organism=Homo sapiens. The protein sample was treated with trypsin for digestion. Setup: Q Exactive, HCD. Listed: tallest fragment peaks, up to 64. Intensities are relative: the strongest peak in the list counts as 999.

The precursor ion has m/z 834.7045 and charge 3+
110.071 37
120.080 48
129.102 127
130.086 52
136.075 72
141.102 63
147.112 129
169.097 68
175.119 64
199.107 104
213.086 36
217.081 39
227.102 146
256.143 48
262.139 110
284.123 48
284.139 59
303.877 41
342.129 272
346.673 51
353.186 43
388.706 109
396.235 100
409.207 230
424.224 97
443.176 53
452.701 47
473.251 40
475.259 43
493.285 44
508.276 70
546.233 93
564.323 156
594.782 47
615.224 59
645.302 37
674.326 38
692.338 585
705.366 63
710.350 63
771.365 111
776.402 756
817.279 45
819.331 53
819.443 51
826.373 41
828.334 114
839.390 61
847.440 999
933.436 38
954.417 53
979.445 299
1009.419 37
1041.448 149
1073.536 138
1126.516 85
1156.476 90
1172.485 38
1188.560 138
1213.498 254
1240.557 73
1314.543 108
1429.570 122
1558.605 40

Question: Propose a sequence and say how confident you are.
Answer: APARPAPDAPEDTGDSDEW[+15.9949]VFDK - 90%

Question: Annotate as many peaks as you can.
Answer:
  120.08 imm F
  129.10 y1-H2O
  130.09 y1-NH3
  141.10 a2
  147.11 y1
  169.10 b2
  199.11 int(PE-CO)
  213.09 int(PD)
  217.08 int(DT)
  227.10 int(PE)
  262.14 y2
  284.12 int(APD)
  342.13 int(PED)
  346.67 y5-H2O^2
  388.71 b8^2
  396.24 b4
  409.21 y3
  424.22 b9^2
  443.18 int(PEDT)
  493.29 b5
  508.28 y4
  564.32 b6
  594.78 b12^2
  615.22 int(PEDTGD)
  645.30 b13^2
  692.34 y5-H2O
  710.35 y5
  776.40 b8
  819.33 y14-H2O^2
  819.44 a9
  828.33 y14^2
  839.39 y6
  847.44 b9
  954.42 y7
  1041.45 y8
  1073.54 b11
  1156.48 y9
  1188.56 b12
  1213.50 y10
  1314.54 y11
  1429.57 y12
  1558.61 y13

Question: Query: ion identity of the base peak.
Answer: m/z: 847.440 | Ion: b9 | Description: the first 9 residues (APARPAPDA), charge 1+

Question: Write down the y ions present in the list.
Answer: y1, y2, y3, y4, y5, y6, y7, y8, y9, y10, y11, y12, y13 and y14.